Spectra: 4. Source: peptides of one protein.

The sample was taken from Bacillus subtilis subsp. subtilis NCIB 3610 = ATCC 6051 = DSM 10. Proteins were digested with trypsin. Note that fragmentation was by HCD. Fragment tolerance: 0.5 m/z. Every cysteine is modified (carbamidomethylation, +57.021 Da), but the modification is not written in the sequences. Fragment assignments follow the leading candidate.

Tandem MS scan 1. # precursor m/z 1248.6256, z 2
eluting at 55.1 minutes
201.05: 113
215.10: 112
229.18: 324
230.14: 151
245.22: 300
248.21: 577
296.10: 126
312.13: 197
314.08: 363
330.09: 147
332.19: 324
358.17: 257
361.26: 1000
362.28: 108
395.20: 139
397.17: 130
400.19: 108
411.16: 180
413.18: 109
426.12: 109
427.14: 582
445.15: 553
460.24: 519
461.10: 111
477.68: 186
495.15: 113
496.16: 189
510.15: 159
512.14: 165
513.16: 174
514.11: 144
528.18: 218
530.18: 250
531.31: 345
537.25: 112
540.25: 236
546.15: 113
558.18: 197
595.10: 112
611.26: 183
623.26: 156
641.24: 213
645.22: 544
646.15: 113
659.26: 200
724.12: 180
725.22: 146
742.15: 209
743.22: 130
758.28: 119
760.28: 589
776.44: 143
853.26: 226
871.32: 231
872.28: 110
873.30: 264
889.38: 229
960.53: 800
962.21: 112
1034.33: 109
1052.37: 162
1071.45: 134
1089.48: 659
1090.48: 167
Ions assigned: 248.21: y2 | 361.26: y3 | 460.24: y4 | 531.31: y5 | 645.22: y6 | 873.30: y8 | 960.53: y9 | 1089.48: y10 | 229.18: b2 | 358.17: b3 | 445.15: b4 | 558.18: b5 | 659.26: b6 | 889.38: b8 | 1052.37: b9 | 1071.45: y10-H2O | 427.14: b4-H2O | 540.25: b5-H2O | 641.24: b6-H2O | 871.32: b8-H2O | 1034.33: b9-H2O | 201.05: a2 | 330.09: a3 | 530.18: a5 | 760.28: b7 or y7 | 362.28: y3 iso1 | 461.10: y4 iso1 | 646.15: y6 iso1 | 872.28: b8-H2O iso1 | 1090.48: y10 iso1
Sequence: LDESLTTEYQNLESLDNAVLTK (99%)

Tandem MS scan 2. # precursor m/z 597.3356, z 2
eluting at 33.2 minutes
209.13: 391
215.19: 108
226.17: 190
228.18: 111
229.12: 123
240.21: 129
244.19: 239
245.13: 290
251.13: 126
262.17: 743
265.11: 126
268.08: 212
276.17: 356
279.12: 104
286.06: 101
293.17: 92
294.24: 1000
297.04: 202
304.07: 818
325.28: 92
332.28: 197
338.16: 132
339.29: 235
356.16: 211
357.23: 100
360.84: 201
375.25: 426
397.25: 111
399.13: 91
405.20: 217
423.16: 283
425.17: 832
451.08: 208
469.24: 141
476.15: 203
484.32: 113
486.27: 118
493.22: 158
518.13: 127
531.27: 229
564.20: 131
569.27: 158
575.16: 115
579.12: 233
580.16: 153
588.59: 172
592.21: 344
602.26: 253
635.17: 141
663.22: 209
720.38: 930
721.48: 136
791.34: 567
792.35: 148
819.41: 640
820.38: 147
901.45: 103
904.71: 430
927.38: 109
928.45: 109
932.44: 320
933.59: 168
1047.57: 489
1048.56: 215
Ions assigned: 262.17: y2 | 375.25: y3 | 531.27: y5 | 602.26: y6 | 268.08: b2 | 325.28: b3 | 493.22: b5 | 592.21: b6 | 663.22: b7 | 720.38: b8 | 819.41: b9 | 932.44: b10 | 1047.57: b11 | 244.19: y2-H2O | 245.13: y2-NH3 | 251.13: b2-NH3 | 405.20: b4-NH3 | 476.15: b5-NH3 | 575.16: b6-NH3 | 240.21: a2 | 297.04: a3 | 588.59: precursor-H2O^2 | 721.48: b8 iso1 | 820.38: b9 iso1 | 933.59: b10 iso1 | 1048.56: b11 iso1
Sequence: [-17.0265]-QRGPAVAGVLDK (99%)

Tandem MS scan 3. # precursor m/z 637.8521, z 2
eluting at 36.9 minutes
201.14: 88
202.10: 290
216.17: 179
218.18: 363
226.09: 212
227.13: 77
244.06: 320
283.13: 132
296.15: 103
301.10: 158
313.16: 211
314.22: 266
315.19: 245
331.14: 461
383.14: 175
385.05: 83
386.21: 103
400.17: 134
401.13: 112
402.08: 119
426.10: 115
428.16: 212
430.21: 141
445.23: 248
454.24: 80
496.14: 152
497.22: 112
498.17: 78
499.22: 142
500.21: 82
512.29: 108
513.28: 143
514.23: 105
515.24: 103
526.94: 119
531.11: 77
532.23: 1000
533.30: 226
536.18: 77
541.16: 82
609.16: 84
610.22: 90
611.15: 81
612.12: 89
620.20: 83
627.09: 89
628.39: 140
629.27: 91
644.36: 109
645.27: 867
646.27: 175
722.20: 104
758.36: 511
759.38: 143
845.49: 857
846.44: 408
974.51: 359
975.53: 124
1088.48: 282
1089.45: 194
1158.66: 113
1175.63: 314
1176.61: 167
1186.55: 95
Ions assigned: 218.18: y2 | 331.14: y3 | 445.23: y4 | 532.23: y5 | 645.27: y6 | 758.36: y7 | 845.49: y8 | 974.51: y9 | 1088.48: y10 | 1175.63: y11 | 301.10: b3 | 430.21: b4 | 313.16: y3-H2O | 428.16: y4-NH3 | 283.13: b3-H2O | 499.22: b5-H2O | 402.08: a4 | 314.22: y3-NH3 or y6-H2O^2 | 533.30: y5 iso1 | 646.27: y6 iso1 | 759.38: y7 iso1 | 846.44: y8 iso1 | 975.53: y9 iso1 | 1089.45: y10 iso1 | 1176.61: y11 iso1
Sequence: VSNESLISNIAK (99%)

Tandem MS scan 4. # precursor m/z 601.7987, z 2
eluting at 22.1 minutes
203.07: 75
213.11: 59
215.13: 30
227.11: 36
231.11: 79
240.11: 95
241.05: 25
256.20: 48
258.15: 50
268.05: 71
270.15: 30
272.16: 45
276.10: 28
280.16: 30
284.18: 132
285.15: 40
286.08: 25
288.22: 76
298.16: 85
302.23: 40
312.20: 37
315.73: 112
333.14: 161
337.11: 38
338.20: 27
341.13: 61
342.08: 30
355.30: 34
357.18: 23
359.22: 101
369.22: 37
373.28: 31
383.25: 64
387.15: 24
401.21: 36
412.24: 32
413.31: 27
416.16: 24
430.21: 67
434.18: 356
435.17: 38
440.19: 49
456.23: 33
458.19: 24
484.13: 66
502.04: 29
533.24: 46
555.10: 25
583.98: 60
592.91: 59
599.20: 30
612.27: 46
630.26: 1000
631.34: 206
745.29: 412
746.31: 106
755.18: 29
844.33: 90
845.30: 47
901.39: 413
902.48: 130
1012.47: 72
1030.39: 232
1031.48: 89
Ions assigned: 276.10: y2 | 333.14: y3 | 434.18: y4 | 533.24: y5 | 630.26: y6 | 315.73: y6^2 | 745.29: y7 | 844.33: y8 | 901.39: y9 | 1030.39: y10 | 359.22: b4 | 458.19: b5 | 258.15: y2-H2O | 416.16: y4-H2O | 612.27: y6-H2O | 1012.47: y10-H2O | 284.18: b3-H2O | 341.13: b4-H2O | 440.19: b5-H2O | 555.10: b6-H2O | 430.21: a5 | 435.17: y4 iso1 | 631.34: y6 iso1 | 746.31: y7 iso1 | 845.30: y8 iso1 | 902.48: y9 iso1 | 1031.48: y10 iso1
Sequence: ATEGVDPVTGEK (99%)

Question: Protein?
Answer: Toxin YwqJ (ywqJ, P96722).

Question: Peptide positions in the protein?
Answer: LDESLTTEYQNLESLDNAVLTK (164-185), ATEGVDPVTGEK (277-288), VSNESLISNIAK (417-428), QRGPAVAGVLDK (478-489).

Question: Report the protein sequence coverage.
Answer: 10% coverage, from 58 of 602 residues.